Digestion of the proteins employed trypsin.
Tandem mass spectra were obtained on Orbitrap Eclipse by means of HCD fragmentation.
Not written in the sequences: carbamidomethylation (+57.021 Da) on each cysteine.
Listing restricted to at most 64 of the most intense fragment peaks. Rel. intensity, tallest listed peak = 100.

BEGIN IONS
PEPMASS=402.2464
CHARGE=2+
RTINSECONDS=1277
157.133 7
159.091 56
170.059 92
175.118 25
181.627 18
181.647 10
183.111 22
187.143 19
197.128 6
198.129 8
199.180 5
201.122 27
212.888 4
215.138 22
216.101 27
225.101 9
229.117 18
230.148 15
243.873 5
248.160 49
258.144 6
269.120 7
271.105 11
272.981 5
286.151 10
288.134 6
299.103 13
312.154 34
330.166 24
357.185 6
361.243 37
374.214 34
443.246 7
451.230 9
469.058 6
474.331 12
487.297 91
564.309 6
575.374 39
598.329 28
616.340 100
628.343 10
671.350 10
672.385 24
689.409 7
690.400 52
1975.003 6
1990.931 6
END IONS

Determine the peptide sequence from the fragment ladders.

The precursor sits at m/z 402.2464 with charge 2+, so the neutral mass is 802.478 Da.

y series (read from the C-terminus; start 19.018, water plus a proton):
y2 248.160: +229.142 = a gap consistent with K + T
y3 361.243: +113.083 = L/I
y4 474.331: +113.088 = L/I
y5 575.374: +101.043 = T
y6 690.400: +115.026 = D
Remainder from the last y ion to MH+: 113.09 = L/I

b ladder from the N-terminus, baseline proton = 1.007:
b2 229.117: +228.110 = a gap consistent with D + L/I, or E + V, or M + P
b3 330.166: +101.049 = T
b4 443.246: +113.080 = L/I
Subtract the last b ion from the whole peptide (MH+, less water): 342.23 = a stretch of undetermined residues

What the steps support is LDTLL<229.142>; they leave the rest open. L = Leu or Ile.

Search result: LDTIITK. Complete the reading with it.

- TK: calculated 229.143, observed 229.142
The whole peptide comes to 802.480 Da, against 802.478 measured.

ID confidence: confident
Annotation: y6 (690.40); y2 (248.16); y5 (575.37); y3 (361.24); b3-H2O (312.15); a2 (201.12); y6-H2O (672.39); b3 (330.17); b2 (229.12); y2-H2O (230.15); y4 (474.33); b4 (443.25)